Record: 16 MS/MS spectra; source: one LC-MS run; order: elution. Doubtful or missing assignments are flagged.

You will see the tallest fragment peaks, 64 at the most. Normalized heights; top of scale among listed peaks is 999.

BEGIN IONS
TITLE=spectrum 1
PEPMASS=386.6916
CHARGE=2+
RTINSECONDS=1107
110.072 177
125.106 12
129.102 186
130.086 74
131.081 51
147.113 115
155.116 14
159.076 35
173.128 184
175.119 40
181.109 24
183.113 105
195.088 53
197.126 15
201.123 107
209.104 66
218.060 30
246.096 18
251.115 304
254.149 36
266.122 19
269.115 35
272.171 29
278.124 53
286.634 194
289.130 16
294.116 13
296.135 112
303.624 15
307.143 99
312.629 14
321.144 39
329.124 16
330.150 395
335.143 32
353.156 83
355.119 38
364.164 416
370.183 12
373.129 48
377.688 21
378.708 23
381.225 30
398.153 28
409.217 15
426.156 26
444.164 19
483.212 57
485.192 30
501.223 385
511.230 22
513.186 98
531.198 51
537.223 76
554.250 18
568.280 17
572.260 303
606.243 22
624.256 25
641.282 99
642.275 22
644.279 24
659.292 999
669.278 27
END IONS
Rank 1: ISAHGC(+57.02)K (confident)
Theoretical neutral mass: 771.3698 Da | Specificity: one end was not made by the enzyme
Fragment ions:
- 110.072: Imm-H
- 129.102: y1-H2O
- 130.086: y1-NH3
- 131.081: int(SA-CO)
- 147.113: y1
- 159.076: int(SA)
- 173.128: a2
- 181.109: int(AH-CO)
- 183.113: b2-H2O
- 195.088: int(HG)
- 201.123: b2
- 209.104: int(AH)
- 218.060: int(GC(+57.02))
- 251.115: y4++
- 254.149: b3-H2O
- 278.124: int(SAH-H2O)
- 286.634: y5++
- 289.130: y2-H2O
- 296.135: int(SAH)
- 307.143: y2
- 321.144: y6-H2O++
- 330.150: y6++
- 353.156: int(SAHG)
- 355.119: int(HGC(+57.02))
- 364.164: y3
- 377.688: precursor-H2O++
- 381.225: a4
- 409.217: b4
- 426.156: int(AHGC(+57.02))
- 483.212: y4-H2O
- 501.223: y4
- 572.260: y5
- 641.282: y6-H2O
- 659.292: y6

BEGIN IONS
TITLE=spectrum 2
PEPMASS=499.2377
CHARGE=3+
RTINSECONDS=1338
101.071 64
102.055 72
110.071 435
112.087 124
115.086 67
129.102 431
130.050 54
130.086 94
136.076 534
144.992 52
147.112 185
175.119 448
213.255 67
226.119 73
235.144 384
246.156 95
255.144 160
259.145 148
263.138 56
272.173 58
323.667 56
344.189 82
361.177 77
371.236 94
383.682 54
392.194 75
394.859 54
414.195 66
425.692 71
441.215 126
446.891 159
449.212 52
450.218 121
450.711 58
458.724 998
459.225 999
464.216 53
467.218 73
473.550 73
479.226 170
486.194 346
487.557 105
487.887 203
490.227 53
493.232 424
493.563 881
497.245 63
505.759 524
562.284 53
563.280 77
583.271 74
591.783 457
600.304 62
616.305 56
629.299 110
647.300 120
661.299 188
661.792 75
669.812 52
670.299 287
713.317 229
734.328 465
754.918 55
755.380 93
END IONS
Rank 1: not identified

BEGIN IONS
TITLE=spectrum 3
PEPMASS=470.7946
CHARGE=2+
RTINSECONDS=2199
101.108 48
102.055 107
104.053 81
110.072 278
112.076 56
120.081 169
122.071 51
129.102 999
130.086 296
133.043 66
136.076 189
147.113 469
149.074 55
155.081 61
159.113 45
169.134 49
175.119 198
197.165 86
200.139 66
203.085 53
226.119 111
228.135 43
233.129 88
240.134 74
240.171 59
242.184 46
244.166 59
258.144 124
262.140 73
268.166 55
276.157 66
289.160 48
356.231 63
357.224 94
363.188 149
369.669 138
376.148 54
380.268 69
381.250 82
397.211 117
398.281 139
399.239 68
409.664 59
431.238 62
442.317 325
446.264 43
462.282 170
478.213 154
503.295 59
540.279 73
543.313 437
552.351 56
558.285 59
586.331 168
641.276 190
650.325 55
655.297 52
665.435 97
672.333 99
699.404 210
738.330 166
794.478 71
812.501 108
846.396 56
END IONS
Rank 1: KLK(+27.99)PGLEK (probable)
Theoretical neutral mass: 939.5753 Da
Fragment ions:
- 101.108: a1
- 102.055: Imm-E
- 129.102: y1-H2O
- 130.086: y1-NH3
- 147.113: y1
- 242.184: b2
- 258.144: y2-H2O
- 268.166: b5-NH3++
- 276.157: y2
- 380.268: b3-H2O
- 381.250: b3-NH3
- 397.211: int(PGLE)
- 398.281: b3
- 446.264: y4
- 462.282: precursor-NH3++
- 543.313: y5
- 552.351: b5
- 665.435: b6
- 699.404: y6
- 794.478: b7

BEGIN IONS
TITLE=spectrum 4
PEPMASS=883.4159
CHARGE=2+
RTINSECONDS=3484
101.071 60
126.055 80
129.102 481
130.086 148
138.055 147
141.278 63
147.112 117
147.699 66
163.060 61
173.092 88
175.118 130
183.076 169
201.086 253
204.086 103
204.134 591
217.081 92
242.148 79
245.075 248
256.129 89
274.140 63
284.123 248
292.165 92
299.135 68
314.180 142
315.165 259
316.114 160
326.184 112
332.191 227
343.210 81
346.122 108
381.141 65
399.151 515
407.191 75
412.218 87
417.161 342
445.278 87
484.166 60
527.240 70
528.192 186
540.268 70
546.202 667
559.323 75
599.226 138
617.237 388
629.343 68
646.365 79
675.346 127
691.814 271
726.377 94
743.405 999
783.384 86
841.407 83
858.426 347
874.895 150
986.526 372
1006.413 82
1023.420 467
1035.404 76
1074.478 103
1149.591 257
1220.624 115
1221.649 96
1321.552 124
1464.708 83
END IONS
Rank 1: (+27.99)-TATDEAYKDPSNLQGK (probable)
Theoretical neutral mass: 1764.8166 Da
Fragment ions:
- 101.071: Imm-Q
- 129.102: y1-H2O
- 130.086: y1-NH3
- 147.112: y1
- 173.092: a2
- 183.076: b2-H2O
- 201.086: b2
- 204.134: y2
- 217.081: int(TD)
- 242.148: int(LQ)
- 245.075: int(DE)
- 274.140: a3
- 284.123: b3-H2O
- 292.165: int(YK)
- 299.135: int(PSN)
- 314.180: y3-H2O
- 315.165: y3-NH3
- 316.114: int(DEA)
- 332.191: y3
- 346.122: int(TDE)
- 399.151: b4-H2O
- 407.191: int(YKD)
- 412.218: int(PSNL)
- 417.161: b4
- 445.278: y4
- 528.192: b5-H2O
- 546.202: b5
- 559.323: y5
- 599.226: b6-H2O
- 617.237: b6
- 675.346: y12++
- 726.377: y7-NH3
- 743.405: y7
- 783.384: y14++
- 841.407: y8-NH3
- 858.426: y8
- 874.895: precursor-NH3++
- 986.526: y9
- 1006.413: b9-NH3
- 1023.420: b9
- 1149.591: y10
- 1220.624: y11
- 1321.552: b12
- 1464.708: y13

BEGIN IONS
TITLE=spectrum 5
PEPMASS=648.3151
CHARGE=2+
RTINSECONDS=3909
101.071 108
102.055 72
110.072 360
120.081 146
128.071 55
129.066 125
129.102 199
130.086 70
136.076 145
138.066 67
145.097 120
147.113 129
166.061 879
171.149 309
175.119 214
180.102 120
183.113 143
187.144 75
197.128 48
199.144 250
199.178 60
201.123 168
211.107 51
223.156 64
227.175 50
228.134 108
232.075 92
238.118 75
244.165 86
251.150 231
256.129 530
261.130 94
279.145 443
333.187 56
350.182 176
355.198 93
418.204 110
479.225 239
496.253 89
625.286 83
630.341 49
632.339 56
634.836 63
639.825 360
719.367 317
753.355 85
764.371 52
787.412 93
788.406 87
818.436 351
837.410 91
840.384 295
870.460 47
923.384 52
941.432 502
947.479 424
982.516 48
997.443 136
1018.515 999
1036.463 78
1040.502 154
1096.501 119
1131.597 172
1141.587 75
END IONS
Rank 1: (+27.99)-VQVTSQEYSAR (probable)
Theoretical neutral mass: 1294.6153 Da
Fragment ions:
- 101.071: Imm-Q
- 102.055: Imm-E
- 128.071: b1
- 136.076: Imm-Y
- 175.119: y1
- 228.134: a2
- 238.118: b2-H2O
- 256.129: b2
- 333.187: y3
- 355.198: b3
- 479.225: y4-NH3
- 496.253: y4
- 753.355: y6
- 840.384: y7
- 941.432: y8
- 1040.502: y9

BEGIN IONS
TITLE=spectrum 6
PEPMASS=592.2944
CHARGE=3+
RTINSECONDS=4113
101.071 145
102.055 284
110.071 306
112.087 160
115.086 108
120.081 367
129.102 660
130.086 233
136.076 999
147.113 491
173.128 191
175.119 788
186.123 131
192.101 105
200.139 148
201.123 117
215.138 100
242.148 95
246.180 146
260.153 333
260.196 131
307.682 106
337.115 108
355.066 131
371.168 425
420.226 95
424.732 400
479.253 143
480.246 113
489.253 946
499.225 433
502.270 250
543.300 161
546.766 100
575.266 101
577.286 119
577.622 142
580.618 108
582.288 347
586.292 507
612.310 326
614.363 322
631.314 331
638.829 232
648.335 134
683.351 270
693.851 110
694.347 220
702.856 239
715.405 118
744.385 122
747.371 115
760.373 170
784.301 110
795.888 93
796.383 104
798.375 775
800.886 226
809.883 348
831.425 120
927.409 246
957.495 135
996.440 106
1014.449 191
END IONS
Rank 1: (+27.99)-RADQLADESLESTRR (likely)
Fragment ions:
- 101.071: Imm-Q
- 102.055: Imm-E
- 112.087: Imm-R-NH3
- 173.128: int(SL-CO)
- 175.119: y1
- 201.123: int(SL)
- 242.148: int(QL)
- 260.153: y4++
- 371.168: b3
- 424.732: y7++
- 480.246: y8-H2O++
- 489.253: y8++
- 499.225: b4
- 502.270: y4-NH3
- 546.766: y9++
- 582.288: y10++
- 586.292: precursor-H2O+++
- 612.310: b5
- 631.314: y5-NH3
- 638.829: y11++
- 648.335: y5
- 683.351: b6
- 693.851: y12-H2O++
- 694.347: y12-NH3++
- 702.856: y12++
- 760.373: y13++
- 795.888: y14++
- 796.383: y14++ isotope
- 798.375: b7
- 800.886: b14++
- 831.425: y7-NH3
- 927.409: b8
- 996.440: b9-H2O
- 1014.449: b9

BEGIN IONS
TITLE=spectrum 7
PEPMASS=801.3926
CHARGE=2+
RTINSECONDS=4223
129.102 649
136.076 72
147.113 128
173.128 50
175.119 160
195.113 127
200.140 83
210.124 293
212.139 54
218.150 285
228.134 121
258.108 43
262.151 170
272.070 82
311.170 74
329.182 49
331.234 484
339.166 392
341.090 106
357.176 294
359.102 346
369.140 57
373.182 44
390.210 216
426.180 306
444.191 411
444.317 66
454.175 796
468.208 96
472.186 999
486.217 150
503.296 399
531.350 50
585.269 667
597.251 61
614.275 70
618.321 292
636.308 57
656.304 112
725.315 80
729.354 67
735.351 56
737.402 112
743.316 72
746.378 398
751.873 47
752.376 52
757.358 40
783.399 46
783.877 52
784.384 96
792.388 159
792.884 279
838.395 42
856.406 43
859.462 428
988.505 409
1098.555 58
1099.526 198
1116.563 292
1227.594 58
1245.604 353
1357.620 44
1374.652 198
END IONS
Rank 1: (+27.99)-AKEEQELQDIQSR (probable)
Theoretical neutral mass: 1600.7693 Da
Fragment ions:
- 175.119: y1
- 200.140: a2
- 210.124: b2-H2O
- 228.134: b2
- 258.108: int(EQ)
- 262.151: y2
- 329.182: a3
- 339.166: b3-H2O
- 357.176: b3
- 373.182: y3-NH3
- 390.210: y3
- 468.208: b4-H2O
- 486.217: b4
- 503.296: y4
- 597.251: b5-NH3
- 614.275: b5
- 618.321: y5
- 725.315: b6-H2O
- 729.354: y6-NH3
- 743.316: b6
- 746.378: y6
- 751.873: y12++
- 752.376: y12++ isotope
- 792.388: precursor-H2O++
- 792.884: precursor-NH3++
- 838.395: b7-H2O
- 856.406: b7
- 859.462: y7
- 988.505: y8
- 1098.555: y9-H2O
- 1099.526: y9-NH3
- 1116.563: y9
- 1227.594: y10-H2O
- 1245.604: y10
- 1357.620: y11-NH3
- 1374.652: y11

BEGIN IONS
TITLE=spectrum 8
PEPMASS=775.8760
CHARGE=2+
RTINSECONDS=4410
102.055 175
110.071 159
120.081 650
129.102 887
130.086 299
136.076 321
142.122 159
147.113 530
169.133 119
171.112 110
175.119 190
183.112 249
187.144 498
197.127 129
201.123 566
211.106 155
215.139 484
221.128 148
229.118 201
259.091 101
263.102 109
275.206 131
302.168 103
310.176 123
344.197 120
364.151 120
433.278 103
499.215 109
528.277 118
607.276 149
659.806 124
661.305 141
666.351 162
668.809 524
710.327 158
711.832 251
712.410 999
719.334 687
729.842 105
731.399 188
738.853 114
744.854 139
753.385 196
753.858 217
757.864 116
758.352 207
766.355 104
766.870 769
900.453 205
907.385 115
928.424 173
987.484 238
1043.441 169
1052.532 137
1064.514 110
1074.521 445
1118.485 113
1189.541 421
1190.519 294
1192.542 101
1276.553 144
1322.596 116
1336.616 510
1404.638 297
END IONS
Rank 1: LTFDSSFSPNTGKK, carrying a sodium ion in place of a proton (+21.982 Da) at an undetermined site (probable)
Fragment ions:
- 120.081: Imm-F
- 129.102: y1-H2O
- 130.086: y1-NH3
- 147.113: y1
- 187.144: a2
- 197.127: b2-H2O
- 215.139: b2
- 275.206: y2
- 344.197: b3-H2O
- 433.278: y4
- 499.215: b4
- 659.806: y12-H2O++
- 668.809: y12++
- 710.327: y13-H2O++
- 719.334: y13++
- 731.399: y7
- 766.870: precursor-H2O++
- 907.385: b8
- 1052.532: y10
- 1118.485: b10
- 1189.541: y11
- 1276.553: b12
- 1336.616: y12
- 1404.638: b13

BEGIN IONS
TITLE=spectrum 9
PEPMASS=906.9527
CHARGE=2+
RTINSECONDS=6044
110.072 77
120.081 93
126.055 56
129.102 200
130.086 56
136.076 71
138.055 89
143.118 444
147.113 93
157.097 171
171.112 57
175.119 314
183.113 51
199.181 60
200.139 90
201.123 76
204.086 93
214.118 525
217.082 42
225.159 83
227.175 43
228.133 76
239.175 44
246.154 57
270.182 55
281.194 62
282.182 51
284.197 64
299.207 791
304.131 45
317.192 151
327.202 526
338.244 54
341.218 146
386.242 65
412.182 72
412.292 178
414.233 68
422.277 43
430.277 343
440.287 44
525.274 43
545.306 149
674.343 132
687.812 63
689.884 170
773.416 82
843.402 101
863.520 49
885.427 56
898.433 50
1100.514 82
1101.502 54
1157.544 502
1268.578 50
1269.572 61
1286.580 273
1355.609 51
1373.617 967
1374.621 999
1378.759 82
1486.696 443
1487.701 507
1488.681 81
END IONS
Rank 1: GVGIISEGN(-17.03)ETVEDIAAR (likely)
Fragment ions:
- 129.102: a2
- 143.118: int(GI-CO)
- 157.097: b2
- 171.112: int(GI)
- 175.119: y1
- 183.113: int(IS-H2O)
- 199.181: int(II-CO)
- 201.123: int(IS)
- 214.118: b3
- 217.082: int(SE)
- 227.175: int(II)
- 246.154: y2
- 270.182: int(VGI)
- 284.197: int(GII)
- 299.207: a4
- 317.192: y3
- 327.202: b4
- 412.292: a5
- 422.277: b5-H2O
- 430.277: y4
- 440.287: b5
- 545.306: y5
- 674.343: y6
- 773.416: y7
- 898.433: precursor-NH3++
- 1100.514: y10
- 1157.544: y11
- 1268.578: b13
- 1269.572: y12-NH3
- 1286.580: y12
- 1355.609: y13-H2O
- 1373.617: y13
- 1374.621: y13 isotope
- 1486.696: y14
- 1487.701: y14 isotope

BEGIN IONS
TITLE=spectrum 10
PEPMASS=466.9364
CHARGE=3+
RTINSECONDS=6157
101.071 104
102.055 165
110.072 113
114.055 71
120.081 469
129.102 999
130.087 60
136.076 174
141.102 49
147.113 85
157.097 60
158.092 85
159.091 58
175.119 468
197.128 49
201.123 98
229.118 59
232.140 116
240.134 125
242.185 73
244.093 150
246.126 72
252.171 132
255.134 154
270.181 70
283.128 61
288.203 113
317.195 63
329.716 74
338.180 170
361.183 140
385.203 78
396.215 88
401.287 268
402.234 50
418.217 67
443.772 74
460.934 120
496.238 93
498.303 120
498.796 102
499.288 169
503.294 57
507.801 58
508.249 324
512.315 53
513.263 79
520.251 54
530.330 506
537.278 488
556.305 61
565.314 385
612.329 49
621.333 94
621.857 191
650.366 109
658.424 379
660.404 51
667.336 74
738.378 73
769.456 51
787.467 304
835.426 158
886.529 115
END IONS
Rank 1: (+27.99)-KLDQVEKELLR (probable)
Theoretical neutral mass: 1397.7878 Da
Fragment ions:
- 101.071: Imm-Q
- 102.055: Imm-E
- 129.102: a1
- 157.097: b1
- 158.092: y1-NH3
- 175.119: y1
- 201.123: int(LD-CO)
- 229.118: int(LD)
- 242.185: a2
- 244.093: int(DQ)
- 252.171: b2-H2O
- 270.181: b2
- 288.203: y2
- 329.716: y5++
- 401.287: y3
- 443.772: y7++
- 460.934: precursor-H2O+++
- 496.238: b4-NH3
- 498.796: y8-H2O++
- 499.288: y8-NH3++
- 507.801: y8++
- 512.315: y4-H2O
- 513.263: b4
- 530.330: y4
- 556.305: b9++
- 565.314: y9++
- 612.329: b5
- 621.857: y10++
- 658.424: y5
- 769.456: y6-H2O
- 787.467: y6
- 886.529: y7

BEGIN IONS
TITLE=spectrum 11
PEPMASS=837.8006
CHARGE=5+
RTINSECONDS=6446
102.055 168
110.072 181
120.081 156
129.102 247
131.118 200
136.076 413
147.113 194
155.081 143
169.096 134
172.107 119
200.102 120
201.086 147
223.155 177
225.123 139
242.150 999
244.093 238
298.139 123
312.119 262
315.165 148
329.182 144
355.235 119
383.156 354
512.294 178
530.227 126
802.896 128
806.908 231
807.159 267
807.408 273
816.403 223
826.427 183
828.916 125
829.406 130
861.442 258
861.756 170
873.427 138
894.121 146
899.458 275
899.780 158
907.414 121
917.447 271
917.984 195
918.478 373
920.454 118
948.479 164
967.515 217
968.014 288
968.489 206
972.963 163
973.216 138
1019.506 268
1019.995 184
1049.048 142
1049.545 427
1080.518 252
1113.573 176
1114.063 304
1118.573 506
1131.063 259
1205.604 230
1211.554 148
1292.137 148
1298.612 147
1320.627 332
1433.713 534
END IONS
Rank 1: APEPN(+0.98)NHTEYASIETGKVPRPEDTLTYADLDM(+15.99)VHLSR picked at isotope +1 (unlikely) or APEPNN(+0.98)HTEYASIETGKVPRPEDTLTYADLDM(+15.99)VHLSR picked at isotope +1 (unlikely)
Fragment ions (top candidate):
- 102.055: Imm-E
- 110.072: Imm-H
- 136.076: Imm-Y
- 169.096: b2
- 298.139: b3
- 512.294: y4
- 873.427: y7
- 920.454: y24+++
- 968.489: y8-H2O

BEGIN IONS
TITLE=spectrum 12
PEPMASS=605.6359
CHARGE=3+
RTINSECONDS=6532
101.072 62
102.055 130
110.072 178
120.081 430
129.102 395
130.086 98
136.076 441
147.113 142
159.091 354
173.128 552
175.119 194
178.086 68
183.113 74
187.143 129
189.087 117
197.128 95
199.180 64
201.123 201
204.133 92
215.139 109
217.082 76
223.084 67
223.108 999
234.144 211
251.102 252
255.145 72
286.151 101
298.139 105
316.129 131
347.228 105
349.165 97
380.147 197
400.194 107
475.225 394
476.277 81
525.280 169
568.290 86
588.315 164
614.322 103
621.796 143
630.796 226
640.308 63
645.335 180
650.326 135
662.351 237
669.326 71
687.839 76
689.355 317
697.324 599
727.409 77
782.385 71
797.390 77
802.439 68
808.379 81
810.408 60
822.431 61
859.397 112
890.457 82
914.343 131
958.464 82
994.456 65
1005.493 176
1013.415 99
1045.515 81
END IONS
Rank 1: GDARPAEIDS(+27.99)LWEISK (likely)
Fragment ions:
- 102.055: Imm-E
- 129.102: y1-H2O
- 130.086: y1-NH3
- 147.113: y1
- 159.091: Imm-W
- 234.144: y2
- 298.139: int(PAE)
- 347.228: y3
- 349.165: b7++
- 400.194: b4
- 476.277: y4
- 568.290: b6
- 662.351: y5
- 669.326: a7
- 697.324: b7
- 782.385: b14-H2O++
- 810.408: b8
- 890.457: y7
- 1005.493: y8

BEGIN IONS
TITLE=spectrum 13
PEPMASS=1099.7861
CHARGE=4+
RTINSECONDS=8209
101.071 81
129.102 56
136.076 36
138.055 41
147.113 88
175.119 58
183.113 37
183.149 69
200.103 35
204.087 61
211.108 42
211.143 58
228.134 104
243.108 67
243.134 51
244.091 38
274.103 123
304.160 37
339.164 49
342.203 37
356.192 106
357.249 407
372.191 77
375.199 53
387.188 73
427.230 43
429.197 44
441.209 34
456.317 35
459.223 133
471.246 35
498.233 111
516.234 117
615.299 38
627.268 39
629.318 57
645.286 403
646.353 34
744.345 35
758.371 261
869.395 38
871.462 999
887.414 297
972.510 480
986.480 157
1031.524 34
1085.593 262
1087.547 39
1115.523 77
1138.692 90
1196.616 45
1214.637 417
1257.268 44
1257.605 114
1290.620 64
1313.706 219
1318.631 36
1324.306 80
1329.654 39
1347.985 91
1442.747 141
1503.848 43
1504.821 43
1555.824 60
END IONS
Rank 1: LNQATVTSN(+0.98)RPGLFYGQC(+57.02)SEIC(+57.02)GSNHSFMPIVLEMVPLK (unlikely) or LNQATVTSNRPGLFYGQC(+57.02)SEIC(+57.02)GSN(+0.98)HSFMPIVLEMVPLK (unlikely) or LNQATVTSNRPGLFYGQ(+0.98)C(+57.02)SEIC(+57.02)GSNHSFMPIVLEMVPLK (unlikely)
Fragment ions (top candidate):
- 101.071: Imm-Q
- 129.102: y1-H2O
- 136.076: Imm-Y
- 147.113: y1
- 211.108: b2-NH3
- 228.134: b2
- 339.164: b3-NH3
- 356.192: b3
- 357.249: y3
- 427.230: b4
- 456.317: y4
- 1138.692: y10
- 1257.268: y33+++
- 1257.605: y33+++ isotope

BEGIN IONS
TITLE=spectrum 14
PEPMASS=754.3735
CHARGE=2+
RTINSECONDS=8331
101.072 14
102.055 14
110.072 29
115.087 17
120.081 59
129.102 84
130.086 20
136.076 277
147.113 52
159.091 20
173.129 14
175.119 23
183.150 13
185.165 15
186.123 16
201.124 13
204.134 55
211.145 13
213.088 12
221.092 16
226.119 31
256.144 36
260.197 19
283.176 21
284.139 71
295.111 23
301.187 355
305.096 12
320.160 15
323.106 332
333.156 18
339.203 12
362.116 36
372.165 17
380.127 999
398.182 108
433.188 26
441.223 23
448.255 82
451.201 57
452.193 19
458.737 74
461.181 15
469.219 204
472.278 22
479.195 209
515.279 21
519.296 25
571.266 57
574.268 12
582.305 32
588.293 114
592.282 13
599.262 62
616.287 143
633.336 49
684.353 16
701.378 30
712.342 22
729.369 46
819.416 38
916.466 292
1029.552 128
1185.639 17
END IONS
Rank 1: (+27.99)-MYGVLPWNAFPGK (likely)
Fragment ions:
- 120.081: Imm-F
- 129.102: y1-H2O
- 130.086: y1-NH3
- 136.076: Imm-Y
- 147.113: y1
- 159.091: Imm-W
- 183.150: int(LP-CO)
- 186.123: y2-H2O
- 204.134: y2
- 211.145: int(LP)
- 221.092: int(YG)
- 256.144: int(PW-CO)
- 283.176: y3-H2O
- 284.139: int(PW)
- 295.111: a2
- 301.187: y3
- 305.096: b2-H2O
- 320.160: int(YGV)
- 323.106: b2
- 333.156: int(NAF)
- 362.116: b3-H2O
- 372.165: int(WNA)
- 380.127: b3
- 398.182: int(PWN)
- 448.255: y4
- 451.201: a4
- 458.737: y8++
- 461.181: b4-H2O
- 469.219: int(PWNA)
- 479.195: b4
- 515.279: y9++
- 519.296: y5
- 574.268: b5-H2O
- 592.282: b5
- 616.287: int(PWNAF)
- 633.336: y6
- 819.416: y7
- 916.466: y8
- 1029.552: y9
- 1185.639: y11

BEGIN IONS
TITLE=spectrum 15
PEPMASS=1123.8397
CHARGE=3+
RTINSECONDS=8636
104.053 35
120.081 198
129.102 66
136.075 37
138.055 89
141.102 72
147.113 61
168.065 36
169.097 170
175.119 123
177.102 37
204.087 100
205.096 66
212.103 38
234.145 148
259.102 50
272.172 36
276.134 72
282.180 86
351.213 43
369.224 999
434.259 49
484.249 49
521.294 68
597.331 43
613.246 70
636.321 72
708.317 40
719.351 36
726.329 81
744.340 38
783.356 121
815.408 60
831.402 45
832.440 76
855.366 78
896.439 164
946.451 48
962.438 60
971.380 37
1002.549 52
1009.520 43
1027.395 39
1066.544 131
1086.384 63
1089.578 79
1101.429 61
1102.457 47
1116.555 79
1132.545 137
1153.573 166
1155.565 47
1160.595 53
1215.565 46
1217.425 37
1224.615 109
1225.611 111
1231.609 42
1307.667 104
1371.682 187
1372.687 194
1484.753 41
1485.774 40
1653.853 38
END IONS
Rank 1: TTTS(+79.97)EELEDMLESGNPAIFASGIIM(+15.99)DSSISK (possible) or T(+79.97)TTSEELEDMLESGNPAIFASGIIM(+15.99)DSSISK (unlikely) or TTT(+79.97)SEELEDMLESGNPAIFASGIIM(+15.99)DSSISK (unlikely) or TT(+79.97)TSEELEDMLESGNPAIFASGIIM(+15.99)DSSISK (unlikely)
Fragment ions (top candidate):
- 104.053: Imm-M
- 120.081: Imm-F
- 129.102: y1-H2O
- 147.113: y1
- 234.145: y2
- 259.102: int(SGN)
- 282.180: int(PAI)
- 434.259: y4
- 521.294: y5
- 636.321: y6
- 719.351: y7-CH4SO
- 744.340: b7-H3PO4
- 783.356: y7
- 832.440: y8-CH4SO
- 896.439: y8
- 1002.549: y10-CH4SO
- 1009.520: y9
- 1066.544: y10
- 1086.384: b9
- 1089.578: y11-CH4SO
- 1153.573: y11
- 1217.425: b10
- 1224.615: y12
- 1225.611: y12 isotope
- 1371.682: y13
- 1372.687: y13 isotope
- 1484.753: y14

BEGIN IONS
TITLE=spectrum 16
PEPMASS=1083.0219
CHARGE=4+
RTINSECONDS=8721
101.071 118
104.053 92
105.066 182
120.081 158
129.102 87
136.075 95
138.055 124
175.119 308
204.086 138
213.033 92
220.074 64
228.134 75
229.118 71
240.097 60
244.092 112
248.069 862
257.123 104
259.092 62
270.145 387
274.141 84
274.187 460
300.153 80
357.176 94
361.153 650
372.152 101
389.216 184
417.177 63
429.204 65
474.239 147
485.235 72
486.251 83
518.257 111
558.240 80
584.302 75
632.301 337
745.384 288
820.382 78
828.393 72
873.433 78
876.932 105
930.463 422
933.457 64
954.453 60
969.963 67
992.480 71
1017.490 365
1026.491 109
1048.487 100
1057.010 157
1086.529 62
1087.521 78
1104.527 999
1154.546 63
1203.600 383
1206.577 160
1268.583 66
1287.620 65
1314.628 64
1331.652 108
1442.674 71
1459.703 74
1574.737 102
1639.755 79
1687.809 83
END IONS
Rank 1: SC(+57.02)ILN(+0.98)GTVLLDMHANTIEEIADMVLDQQVSSGQLNEDVR (likely) or SC(+57.02)ILNGTVLLDMHAN(+0.98)TIEEIADMVLDQQVSSGQLNEDVR (unlikely)
Fragment ions (top candidate):
- 101.071: Imm-Q
- 104.053: Imm-M
- 175.119: y1
- 220.074: a2
- 228.134: int(QV)
- 229.118: int(LN(+0.98))
- 244.092: int(DQ)
- 248.069: b2
- 257.123: int(QQ)
- 259.092: int(EE)
- 274.141: int(VSS)
- 274.187: y2
- 300.153: int(IAD)
- 357.176: int(LDQ)
- 361.153: b3
- 372.152: int(DQQ)
- 389.216: y3
- 417.177: int(ADMV)
- 474.239: b4
- 485.235: int(LDQQ)
- 518.257: y4
- 632.301: y5
- 745.384: y6
- 828.393: b8-H2O
- 873.433: y7
- 930.463: y8
- 992.480: b18++
- 1017.490: y9
- 1048.487: b19-NH3++
- 1057.010: b19++
- 1086.529: y10-H2O
- 1104.527: y10
- 1203.600: y11
- 1206.577: b22++
- 1314.628: y12-NH3
- 1331.652: y12
- 1442.674: y13-NH3
- 1459.703: y13
- 1574.737: y14
- 1687.809: y15

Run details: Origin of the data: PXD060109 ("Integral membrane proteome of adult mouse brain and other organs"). Sample origin: Mus musculus. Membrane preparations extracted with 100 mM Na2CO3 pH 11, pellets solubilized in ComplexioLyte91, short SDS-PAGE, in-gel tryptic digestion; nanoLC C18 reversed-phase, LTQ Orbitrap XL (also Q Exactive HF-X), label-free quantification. Recorded for this sample: genotype: wild type; material: forebrain; extract: integral membrane fraction (carbonate-extracted); time: adult. Proteolysis: trypsin.